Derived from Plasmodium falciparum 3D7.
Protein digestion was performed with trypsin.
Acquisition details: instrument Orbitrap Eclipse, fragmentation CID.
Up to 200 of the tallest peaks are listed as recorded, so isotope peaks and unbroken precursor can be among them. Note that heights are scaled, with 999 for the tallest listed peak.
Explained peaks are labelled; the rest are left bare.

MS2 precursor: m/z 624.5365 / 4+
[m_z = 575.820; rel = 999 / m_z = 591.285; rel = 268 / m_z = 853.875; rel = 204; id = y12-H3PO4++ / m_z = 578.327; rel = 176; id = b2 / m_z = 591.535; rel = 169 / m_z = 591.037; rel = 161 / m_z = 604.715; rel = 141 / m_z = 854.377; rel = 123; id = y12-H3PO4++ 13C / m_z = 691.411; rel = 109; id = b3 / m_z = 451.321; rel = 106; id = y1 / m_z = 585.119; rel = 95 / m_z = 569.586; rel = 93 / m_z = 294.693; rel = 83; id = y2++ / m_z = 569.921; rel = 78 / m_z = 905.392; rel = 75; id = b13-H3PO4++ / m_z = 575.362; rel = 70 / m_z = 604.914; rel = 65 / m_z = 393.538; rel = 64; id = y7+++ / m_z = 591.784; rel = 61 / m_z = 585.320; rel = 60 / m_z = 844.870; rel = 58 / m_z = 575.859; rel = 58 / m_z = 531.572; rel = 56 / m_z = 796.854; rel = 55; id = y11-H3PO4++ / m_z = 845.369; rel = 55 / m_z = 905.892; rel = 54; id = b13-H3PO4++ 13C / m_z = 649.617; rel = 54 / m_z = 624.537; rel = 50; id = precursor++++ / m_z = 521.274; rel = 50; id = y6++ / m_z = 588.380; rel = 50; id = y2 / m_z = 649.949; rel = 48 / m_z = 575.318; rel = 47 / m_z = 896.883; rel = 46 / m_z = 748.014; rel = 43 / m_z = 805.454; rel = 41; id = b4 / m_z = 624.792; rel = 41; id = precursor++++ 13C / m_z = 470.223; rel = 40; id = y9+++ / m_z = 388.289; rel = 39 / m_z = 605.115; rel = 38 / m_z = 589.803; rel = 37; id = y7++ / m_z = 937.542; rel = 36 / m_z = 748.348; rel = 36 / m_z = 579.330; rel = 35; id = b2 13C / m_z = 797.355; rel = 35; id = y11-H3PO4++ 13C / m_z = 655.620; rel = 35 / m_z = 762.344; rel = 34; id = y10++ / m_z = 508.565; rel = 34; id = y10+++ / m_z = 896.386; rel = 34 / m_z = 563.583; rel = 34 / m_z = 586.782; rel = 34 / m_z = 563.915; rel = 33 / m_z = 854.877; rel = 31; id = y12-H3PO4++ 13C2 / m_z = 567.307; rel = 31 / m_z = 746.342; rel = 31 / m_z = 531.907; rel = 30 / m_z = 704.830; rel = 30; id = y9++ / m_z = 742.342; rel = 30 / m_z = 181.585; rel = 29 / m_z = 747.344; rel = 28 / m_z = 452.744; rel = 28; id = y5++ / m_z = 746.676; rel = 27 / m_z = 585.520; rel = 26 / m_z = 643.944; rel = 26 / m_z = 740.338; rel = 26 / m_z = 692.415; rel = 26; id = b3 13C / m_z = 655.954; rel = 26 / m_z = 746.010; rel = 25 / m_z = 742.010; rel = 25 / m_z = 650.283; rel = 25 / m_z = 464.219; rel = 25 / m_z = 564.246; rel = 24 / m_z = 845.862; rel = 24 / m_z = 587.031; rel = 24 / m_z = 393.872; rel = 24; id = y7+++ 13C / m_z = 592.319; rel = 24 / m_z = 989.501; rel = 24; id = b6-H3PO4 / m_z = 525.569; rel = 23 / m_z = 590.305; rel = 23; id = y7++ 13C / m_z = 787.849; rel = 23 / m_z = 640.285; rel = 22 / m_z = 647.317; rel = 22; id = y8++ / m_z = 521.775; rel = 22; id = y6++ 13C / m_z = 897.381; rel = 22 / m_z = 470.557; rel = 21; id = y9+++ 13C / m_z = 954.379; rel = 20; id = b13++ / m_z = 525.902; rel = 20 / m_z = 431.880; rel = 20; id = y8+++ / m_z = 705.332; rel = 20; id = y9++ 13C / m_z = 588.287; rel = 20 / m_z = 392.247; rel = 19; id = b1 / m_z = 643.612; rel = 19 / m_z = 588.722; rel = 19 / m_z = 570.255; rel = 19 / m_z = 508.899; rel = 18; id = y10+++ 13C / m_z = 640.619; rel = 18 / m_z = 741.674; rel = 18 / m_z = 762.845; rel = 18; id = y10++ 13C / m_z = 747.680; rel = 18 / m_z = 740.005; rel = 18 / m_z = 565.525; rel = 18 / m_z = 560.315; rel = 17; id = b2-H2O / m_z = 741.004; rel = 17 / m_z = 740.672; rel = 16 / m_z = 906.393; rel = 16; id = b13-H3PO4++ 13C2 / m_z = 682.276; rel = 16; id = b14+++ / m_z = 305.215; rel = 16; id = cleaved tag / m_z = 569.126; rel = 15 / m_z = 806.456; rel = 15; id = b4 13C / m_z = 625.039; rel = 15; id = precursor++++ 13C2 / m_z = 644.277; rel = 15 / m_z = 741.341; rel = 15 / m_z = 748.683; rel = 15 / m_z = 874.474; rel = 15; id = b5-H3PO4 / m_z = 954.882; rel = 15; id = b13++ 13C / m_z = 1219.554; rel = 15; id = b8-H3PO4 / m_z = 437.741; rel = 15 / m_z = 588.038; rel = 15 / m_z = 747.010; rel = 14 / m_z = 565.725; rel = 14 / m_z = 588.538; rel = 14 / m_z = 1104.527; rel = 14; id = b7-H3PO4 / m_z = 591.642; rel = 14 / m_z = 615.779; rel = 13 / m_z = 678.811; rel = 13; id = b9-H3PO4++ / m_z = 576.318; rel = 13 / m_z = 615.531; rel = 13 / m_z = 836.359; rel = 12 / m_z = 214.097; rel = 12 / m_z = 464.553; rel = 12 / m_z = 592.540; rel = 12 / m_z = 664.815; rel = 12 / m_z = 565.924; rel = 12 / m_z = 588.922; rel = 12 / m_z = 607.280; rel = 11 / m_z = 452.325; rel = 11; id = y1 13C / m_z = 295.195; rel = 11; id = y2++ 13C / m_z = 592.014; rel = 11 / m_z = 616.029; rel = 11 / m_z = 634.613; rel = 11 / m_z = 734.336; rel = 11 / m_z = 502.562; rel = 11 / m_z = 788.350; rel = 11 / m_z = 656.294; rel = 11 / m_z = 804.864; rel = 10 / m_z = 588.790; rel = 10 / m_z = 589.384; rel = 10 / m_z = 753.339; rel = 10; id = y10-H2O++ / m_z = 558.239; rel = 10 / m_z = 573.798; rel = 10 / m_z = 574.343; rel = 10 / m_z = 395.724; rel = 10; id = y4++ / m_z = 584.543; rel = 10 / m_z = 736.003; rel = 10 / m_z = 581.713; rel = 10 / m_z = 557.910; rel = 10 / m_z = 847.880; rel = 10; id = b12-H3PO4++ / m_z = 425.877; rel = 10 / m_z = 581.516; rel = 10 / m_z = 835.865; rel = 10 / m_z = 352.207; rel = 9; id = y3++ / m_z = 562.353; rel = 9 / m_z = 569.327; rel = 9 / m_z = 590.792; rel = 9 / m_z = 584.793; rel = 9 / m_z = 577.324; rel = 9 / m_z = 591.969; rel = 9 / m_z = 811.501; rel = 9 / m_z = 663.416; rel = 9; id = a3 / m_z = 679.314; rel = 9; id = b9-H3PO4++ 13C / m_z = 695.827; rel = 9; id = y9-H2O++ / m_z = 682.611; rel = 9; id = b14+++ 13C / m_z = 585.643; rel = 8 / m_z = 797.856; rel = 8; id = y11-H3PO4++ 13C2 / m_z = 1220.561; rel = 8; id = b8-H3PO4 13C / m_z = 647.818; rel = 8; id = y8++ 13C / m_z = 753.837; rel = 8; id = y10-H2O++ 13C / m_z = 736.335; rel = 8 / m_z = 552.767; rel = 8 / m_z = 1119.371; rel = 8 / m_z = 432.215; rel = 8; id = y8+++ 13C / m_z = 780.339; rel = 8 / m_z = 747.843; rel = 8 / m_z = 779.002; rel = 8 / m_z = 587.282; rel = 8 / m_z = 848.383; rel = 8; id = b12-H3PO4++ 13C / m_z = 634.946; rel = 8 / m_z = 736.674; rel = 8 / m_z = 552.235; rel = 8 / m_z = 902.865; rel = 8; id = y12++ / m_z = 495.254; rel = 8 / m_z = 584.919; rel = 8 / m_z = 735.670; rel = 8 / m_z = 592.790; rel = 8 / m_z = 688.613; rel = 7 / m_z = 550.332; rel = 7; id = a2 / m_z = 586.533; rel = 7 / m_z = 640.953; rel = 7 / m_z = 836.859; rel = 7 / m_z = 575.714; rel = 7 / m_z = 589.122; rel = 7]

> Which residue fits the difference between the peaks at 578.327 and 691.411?
Gap: 113.084 | Match: leucine or isoleucine (L/I) | Residue mass: 113.084

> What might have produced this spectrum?
[+304.2071]-SWINS[+79.9663]DDDHHNSDHK[+304.2071] [secure, 99%]

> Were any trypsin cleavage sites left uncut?
None were missed.

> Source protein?
Potassium channel K1 (K1, Q8I5E6), residues 1364 to 1378.

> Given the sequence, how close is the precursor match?
Theoretical m/z 624.5363; mass error +0.4 ppm.